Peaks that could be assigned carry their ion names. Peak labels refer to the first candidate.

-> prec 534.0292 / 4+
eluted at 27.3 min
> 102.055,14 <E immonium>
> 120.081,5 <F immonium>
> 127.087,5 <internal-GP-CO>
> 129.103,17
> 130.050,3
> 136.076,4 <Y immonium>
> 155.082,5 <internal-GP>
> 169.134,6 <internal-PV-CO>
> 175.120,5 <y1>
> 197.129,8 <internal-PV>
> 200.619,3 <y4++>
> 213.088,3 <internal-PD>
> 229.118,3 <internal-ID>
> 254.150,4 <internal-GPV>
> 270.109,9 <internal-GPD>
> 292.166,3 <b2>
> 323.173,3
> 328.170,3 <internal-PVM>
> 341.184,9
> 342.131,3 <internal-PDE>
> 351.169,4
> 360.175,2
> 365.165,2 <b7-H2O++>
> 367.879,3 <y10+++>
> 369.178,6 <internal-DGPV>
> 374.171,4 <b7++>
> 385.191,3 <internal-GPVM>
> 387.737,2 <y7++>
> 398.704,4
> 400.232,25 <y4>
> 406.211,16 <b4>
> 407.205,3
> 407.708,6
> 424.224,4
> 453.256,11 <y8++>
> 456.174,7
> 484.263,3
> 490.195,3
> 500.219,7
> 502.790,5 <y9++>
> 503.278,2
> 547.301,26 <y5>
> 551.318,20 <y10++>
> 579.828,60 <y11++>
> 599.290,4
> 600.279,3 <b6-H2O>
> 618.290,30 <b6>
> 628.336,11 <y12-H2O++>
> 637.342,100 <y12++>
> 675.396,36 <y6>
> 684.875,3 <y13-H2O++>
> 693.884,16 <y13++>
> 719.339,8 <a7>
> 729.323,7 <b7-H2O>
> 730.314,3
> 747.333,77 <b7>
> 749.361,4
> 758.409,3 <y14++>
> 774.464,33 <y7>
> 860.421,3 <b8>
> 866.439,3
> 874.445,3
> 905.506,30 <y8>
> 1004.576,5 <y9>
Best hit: KYGGPDEIDGPVMVKFPGAR
How sure: very high
Modified residues: none | Chemical formula: C96H149N25O28S | Error: +7.1 ppm | Bond coverage: 14 of 19 | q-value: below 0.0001 | From protein: 5-formaminoimidazole-4-carboxamide-1-(beta)-D-ribofuranosyl 5'-monophosphate synthetase (purP, Q6LXH8) | Observed mass: 2132.088 Da

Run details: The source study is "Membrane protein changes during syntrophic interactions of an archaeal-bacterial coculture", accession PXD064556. Species listed for the study: Nitratidesulfovibrio vulgaris str. Hildenborough and Methanococcus maripaludis S2. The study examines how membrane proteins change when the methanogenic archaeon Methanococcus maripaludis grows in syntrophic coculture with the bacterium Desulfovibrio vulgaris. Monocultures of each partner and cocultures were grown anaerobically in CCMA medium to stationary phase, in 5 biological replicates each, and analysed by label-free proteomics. Experimental condition: material: whole cells; medium: CCMA medium, anaerobic, 37 °C; time: stationary phase. Digest: trypsin. Spectra from Orbitrap Exploris 480, fragmentation method HCD.